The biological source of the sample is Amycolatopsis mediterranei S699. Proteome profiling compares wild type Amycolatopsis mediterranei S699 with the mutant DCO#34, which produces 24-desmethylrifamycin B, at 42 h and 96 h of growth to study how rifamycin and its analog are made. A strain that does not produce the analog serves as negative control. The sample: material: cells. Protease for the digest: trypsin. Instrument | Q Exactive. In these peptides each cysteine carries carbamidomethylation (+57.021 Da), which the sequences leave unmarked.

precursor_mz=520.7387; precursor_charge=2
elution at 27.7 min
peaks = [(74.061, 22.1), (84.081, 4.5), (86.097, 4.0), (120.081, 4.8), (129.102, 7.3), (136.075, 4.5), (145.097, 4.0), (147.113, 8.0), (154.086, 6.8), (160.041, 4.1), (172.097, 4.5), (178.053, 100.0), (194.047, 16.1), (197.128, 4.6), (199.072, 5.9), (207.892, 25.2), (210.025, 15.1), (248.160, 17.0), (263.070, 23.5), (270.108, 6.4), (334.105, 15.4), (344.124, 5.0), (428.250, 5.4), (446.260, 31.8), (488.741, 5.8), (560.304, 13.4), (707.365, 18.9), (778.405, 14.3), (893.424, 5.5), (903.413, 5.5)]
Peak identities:
y1 +K	147.113
y2 +T	248.160
y4 +PT	446.260
y5 +N	560.304
y6 +F	707.365
y7 +A	778.405
y8 +D	893.424
b2 +M(+15.99)D	263.070
b3 +A	334.105
y1-H2O	129.102
y4-H2O	428.250
b2-CH4SO	199.072
b3-CH4SO	270.108
prec-CH4SO++	488.741
imm T	74.061
imm K-NH3	84.081
imm F	120.081
Ranking:
1. M(+15.99)DAFNPTTK	99%
Mods: oxidation on M1 | Molecular formula: C44H69N11O16S | Mass error: -1.5 ppm | Matched intensity: 51% | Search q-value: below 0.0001 | Protein: Chaperone protein ClpB (clpB, A0A9R0P8C6) | Residues whose order the peaks leave open: P6-T7